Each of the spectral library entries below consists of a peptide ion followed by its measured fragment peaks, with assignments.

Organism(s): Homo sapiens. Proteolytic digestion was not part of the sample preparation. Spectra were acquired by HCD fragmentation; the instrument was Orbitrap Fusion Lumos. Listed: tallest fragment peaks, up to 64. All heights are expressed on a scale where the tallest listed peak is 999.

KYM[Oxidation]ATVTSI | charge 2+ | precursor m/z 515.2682
110.071 64
129.102 195
132.102 539 y1
136.076 201 imm. Y
161.092 61 internal TS-CO
171.076 111 internal TS-H2O
173.129 366
189.087 222 internal TS
201.123 172 y2-H2O
219.134 999 y2
233.128 54
258.145 69
284.160 228
297.141 62 b5-H2O++
306.146 68 b5++
320.182 114 y3
332.678 54
337.115 74
356.128 59
367.705 84
376.710 54
397.198 83 b7-H2O++
419.196 56 internal M[Oxidation]ATV
432.748 83
433.252 312
439.201 62 b3
440.715 115 b8-H2O++
450.758 61
458.790 59
459.269 821
474.766 163
497.257 134
506.766 167
507.300 154
510.239 73 b4
545.305 90
587.183 95
593.275 162 b5-H2O
606.228 54
611.285 286 b5
628.345 61
639.429 57
646.357 137 b6-CH4SO
658.221 82
677.263 52
682.359 90 a6
692.343 215 b6-H2O
697.406 61
710.354 500 b6
729.393 98
747.401 138 b7-CH4SO
750.343 64
767.373 60
768.446 134
775.381 69
783.406 84 a7
793.391 407 b7-H2O
811.402 311 b7
816.424 54
834.436 107 b8-CH4SO
862.412 90
865.493 102
880.424 265 b8-H2O
898.435 279 b8
Certainty: secure, 99%

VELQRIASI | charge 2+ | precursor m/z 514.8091
110.071 46
120.081 241
124.039 103
129.102 134
132.102 123 y1
136.076 133
156.077 73
157.134 60 internal IA-CO
159.076 33 internal AS
166.086 88
173.128 85
178.214 34
182.081 37
183.113 37
185.128 43 internal IA
185.165 43
188.038 38
201.123 425 a2
205.064 86
213.124 61
215.139 40
216.123 43
219.134 214 y2
219.149 33
229.118 426 b2
233.165 51
255.109 42
297.156 68
303.145 94
319.106 47
356.234 45
383.130 44
389.120 71
391.747 41 y7-H2O++
396.208 70
398.251 38 internal LQR
398.761 34
402.214 89
449.286 38
458.290 131
486.257 52
501.282 60
559.356 90 y5
582.373 59
597.368 51
614.367 36
626.362 78 b5
669.405 92 y6-H2O
687.416 328 y6
711.416 165
735.424 44
739.448 70 b6
782.488 109 y7-H2O
787.500 59
800.499 999 y7
810.483 236 b7
815.495 74
825.464 89
844.459 33
879.505 38 b8-H2O
897.514 128 b8
911.529 83 y8-H2O
915.526 33
929.542 342 y8
Certainty: secure, 99%